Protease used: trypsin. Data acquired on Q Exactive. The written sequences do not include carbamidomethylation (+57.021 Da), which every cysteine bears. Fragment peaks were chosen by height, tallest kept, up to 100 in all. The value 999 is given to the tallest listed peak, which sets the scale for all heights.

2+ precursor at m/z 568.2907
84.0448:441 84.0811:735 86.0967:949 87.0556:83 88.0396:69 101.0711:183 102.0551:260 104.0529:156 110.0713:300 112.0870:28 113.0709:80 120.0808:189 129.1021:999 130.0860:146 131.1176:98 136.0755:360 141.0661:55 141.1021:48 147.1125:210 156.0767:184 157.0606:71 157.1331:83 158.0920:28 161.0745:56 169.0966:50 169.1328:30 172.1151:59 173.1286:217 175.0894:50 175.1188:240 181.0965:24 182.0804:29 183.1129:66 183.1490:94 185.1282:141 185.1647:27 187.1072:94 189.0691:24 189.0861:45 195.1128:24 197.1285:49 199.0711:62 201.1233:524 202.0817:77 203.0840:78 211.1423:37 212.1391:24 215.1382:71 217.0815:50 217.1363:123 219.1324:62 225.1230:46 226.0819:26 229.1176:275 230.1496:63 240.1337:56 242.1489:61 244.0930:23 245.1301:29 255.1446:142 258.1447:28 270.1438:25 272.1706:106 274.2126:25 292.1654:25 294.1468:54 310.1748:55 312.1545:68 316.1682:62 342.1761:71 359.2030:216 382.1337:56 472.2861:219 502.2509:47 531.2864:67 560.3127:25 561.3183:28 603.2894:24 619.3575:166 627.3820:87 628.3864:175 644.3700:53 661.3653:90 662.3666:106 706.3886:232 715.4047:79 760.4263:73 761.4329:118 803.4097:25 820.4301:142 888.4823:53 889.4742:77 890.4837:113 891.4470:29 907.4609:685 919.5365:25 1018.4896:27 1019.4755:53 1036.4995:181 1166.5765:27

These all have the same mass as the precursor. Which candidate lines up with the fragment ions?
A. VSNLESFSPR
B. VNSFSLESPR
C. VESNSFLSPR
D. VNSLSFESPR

C
Tally of matched b and y ions: 5 for A, 4 for B, 10 for C and 4 for D.

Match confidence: 0.99
Peak annotations: [(84.0448, "Imm-E-H2O"), (86.0967, "Imm-L/I"), (87.0556, "Imm-N"), (102.0551, "Imm-E"), (112.0870, "Imm-R-NH3"), (120.0808, "Imm-F"), (158.0920, "y1-NH3"), (175.1188, "y1"), (201.1233, "a2"), (229.1176, "b2"), (255.1446, "y2-NH3"), (272.1706, "y2"), (342.1761, "y3-NH3"), (359.2030, "y3"), (472.2861, "y4"), (619.3575, "y5"), (706.3886, "y6"), (803.4097, "y7-NH3"), (820.4301, "y7"), (907.4609, "y8"), (1018.4896, "y9-H2O"), (1019.4755, "y9-NH3"), (1036.4995, "y9")]
Further peaks fit a co-eluting peptide: MLQVTSNALR (2+), giving b2 245.1301, y5 560.3127, y6 661.3653, y7 760.4263, y8 888.4823